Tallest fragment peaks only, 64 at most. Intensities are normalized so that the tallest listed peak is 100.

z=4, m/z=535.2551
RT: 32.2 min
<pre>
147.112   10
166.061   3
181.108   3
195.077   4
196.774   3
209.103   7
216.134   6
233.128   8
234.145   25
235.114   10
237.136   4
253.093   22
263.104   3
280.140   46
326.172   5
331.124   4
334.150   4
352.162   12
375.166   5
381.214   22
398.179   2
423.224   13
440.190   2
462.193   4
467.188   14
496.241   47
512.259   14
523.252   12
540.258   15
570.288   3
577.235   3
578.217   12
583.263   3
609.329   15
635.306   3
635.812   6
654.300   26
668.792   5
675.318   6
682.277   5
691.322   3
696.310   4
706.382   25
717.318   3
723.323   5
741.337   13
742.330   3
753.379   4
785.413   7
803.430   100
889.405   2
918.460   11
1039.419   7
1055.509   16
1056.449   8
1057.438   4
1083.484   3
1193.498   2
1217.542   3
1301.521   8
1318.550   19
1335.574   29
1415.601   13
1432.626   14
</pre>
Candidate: AAHPYNSQDVHDPPIDFSK (0.99)
Modifications: none
Elemental formula: C95H136N26O31
Matched intensity: 80%
Bonds covered: 14 of 18
From protein: Amine oxidase (SMACR_05665, A0A8S8ZLH3)
Organism: Sordaria macrospora
Precursor neutral mass: 2136.991 Da
Residues whose order the peaks leave open: A1-H3, P4-Y5, D9-V10
Assignments:
* 803.430 = y7
* 496.241 = y4
* 280.140 = b3
* 1335.574 = b12
* 654.300 = b6
* 706.382 = y6
* 234.145 = y2
* 253.093 = internal-HD
* 381.214 = y3
* 1318.550 = b12-NH3
* 1055.509 = y9
* 609.329 = y5
* 540.258 = b5
* 512.259 = a5
* 467.188 = internal-DVHD
* 1432.626 = b13
* 741.337 = b7
* 1415.601 = b13-NH3
* 423.224 = internal-DPPI
* 352.162 = internal-DVH
* 918.460 = y8
* 147.112 = y1
* 209.103 = internal-AH
* 785.413 = y7-H2O
* 216.134 = y2-H2O
* 723.323 = b7-H2O
* 375.166 = internal-PYN
* 326.172 = internal-PID
* 237.136 = internal-VH
* 331.124 = internal-SQD
* 635.306 = y11 2+
* 181.108 = internal-AH-CO
* 1083.484 = b10
* 263.104 = internal-DF

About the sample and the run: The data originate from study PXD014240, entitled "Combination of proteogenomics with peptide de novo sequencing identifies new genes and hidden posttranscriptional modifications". Species: Sordaria macrospora. The protease used was trypsin.